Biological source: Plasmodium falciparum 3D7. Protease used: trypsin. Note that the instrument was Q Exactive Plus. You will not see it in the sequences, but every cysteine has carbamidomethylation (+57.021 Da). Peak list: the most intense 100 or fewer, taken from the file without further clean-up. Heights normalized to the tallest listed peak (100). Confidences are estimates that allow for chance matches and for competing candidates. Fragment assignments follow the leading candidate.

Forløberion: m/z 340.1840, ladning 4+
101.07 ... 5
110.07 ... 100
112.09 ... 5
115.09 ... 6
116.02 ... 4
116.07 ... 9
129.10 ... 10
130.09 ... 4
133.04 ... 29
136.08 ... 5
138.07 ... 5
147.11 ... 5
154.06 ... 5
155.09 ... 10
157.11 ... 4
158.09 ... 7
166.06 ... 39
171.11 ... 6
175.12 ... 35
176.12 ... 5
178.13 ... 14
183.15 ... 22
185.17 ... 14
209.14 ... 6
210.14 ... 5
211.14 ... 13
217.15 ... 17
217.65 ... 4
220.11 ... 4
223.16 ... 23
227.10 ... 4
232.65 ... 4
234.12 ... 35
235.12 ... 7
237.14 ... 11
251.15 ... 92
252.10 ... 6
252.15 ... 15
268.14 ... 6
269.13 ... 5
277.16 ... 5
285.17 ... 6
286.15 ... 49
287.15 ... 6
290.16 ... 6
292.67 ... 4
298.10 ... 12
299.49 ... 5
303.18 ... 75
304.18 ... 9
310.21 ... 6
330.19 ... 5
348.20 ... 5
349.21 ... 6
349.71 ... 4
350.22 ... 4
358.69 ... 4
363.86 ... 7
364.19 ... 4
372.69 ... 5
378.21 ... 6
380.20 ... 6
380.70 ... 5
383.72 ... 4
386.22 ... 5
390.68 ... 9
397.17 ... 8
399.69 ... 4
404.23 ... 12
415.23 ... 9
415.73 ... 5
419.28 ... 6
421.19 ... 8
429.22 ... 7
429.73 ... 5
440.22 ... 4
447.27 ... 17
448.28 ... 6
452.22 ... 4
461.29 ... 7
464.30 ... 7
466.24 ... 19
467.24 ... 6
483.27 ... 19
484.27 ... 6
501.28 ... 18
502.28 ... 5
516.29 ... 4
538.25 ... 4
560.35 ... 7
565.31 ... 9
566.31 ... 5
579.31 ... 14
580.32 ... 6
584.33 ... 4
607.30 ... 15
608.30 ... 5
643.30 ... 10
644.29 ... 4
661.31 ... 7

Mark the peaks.
175.12 = y(1) +R; 303.18 = y(2) +Q; 404.23 = y(3) +T; 501.28 = y(4) +P; 661.31 = y(5) +C; 399.69 = y(6)++ +H; 251.15 = b(2) +LH; 348.20 = b(3) +P; 461.29 = b(4) +I; 560.35 = b(5) +V; 349.21 = b(6)++ +H; 157.11 = y(1)-H2O; 158.09 = y(1)-NH3; 285.17 = y(2)-H2O; 286.15 = y(2)-NH3; 386.22 = y(3)-H2O; 483.27 = y(4)-H2O; 643.30 = y(5)-H2O; 644.29 = y(5)-NH3; 390.68 = y(6)-H2O++; 440.22 = y(7)-H2O++; 330.19 = b(3)-H2O; 223.16 = a(2); 183.15 = int(PI-CO); 209.14 = int(VH-CO); 211.14 = int(PI); 235.12 = int(HP); 237.14 = int(VH); 298.10 = int(HC); 310.21 = int(PIV); 350.22 = int(IVH); 397.17 = int(VHC); 447.27 = int(HPIV); 607.30 = int(PIVHC); 101.07 = immonium Q; 110.07 = immonium H; 112.09 = immonium R-NH3; 133.04 = immonium C(cam); 176.12 = y(1) isotope; 252.15 = b(2) isotope; 287.15 = y(2)-NH3 isotope; 304.18 = y(2) isotope; 349.71 = b(6)++ isotope; 448.28 = int(HPIV) isotope; 484.27 = y(4)-H2O isotope; 502.28 = y(4) isotope; 608.30 = int(PIVHC) isotope

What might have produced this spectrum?
LHPIVHCPTQR [0.99]